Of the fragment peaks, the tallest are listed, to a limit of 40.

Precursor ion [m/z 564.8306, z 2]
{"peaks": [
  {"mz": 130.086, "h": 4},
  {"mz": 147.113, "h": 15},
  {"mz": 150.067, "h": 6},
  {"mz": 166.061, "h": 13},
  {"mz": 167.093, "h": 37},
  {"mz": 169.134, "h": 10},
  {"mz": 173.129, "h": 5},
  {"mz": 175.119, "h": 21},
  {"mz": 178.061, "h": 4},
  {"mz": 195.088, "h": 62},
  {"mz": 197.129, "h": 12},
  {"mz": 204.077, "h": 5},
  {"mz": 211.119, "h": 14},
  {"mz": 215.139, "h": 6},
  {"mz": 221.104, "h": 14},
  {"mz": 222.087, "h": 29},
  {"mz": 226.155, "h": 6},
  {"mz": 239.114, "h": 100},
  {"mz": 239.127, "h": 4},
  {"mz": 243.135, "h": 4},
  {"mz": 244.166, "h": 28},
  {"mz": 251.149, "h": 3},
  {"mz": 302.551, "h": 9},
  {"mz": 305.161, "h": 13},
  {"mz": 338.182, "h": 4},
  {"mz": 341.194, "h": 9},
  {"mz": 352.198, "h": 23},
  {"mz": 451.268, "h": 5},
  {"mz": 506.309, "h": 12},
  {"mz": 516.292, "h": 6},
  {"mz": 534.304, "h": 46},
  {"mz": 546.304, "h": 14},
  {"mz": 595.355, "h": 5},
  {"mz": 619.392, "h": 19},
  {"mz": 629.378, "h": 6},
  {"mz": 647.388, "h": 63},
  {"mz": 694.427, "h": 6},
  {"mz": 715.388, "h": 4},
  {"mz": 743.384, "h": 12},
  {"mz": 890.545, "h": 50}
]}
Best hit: THPVVTHLPK, probability 99%
Formula: C52H85N15O13
Mass error: +1.3 ppm
Share of listed intensity explained: 60%
Backbone bonds with an ion: 5 of 9
Protein match: Cleft lip and palate transmembrane protein 1 (KK1_008695, A0A151TQZ7)
Species: Cajanus cajan
Labelled peaks: 147.113 (y1), 244.166 (y2), 595.355 (y5), 694.427 (y6), 890.545 (y8), 239.114 (b2), 534.304 (b5), 130.086 (y1-NH3), 226.155 (y2-H2O), 221.104 (b2-H2O), 516.292 (b5-H2O), 211.119 (a2), 506.309 (a5), 169.134 (internal-PV-CO), 197.129 (internal-PV), 251.149 (internal-HL), 338.182 (internal-VTH), 352.198 (internal-THL), 451.268 (internal-VTHL), 647.388 (internal-PVVTHL)

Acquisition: The sample was prepared from Cajanus cajan. Leaf protein extraction, FASP digestion with trypsin, C18 stage-tip cleanup, LC-MS/MS on Q Exactive HF. Sample conditions: material: leaf. Proteins were proteolysed with trypsin. Which instrument? Q Exactive HF.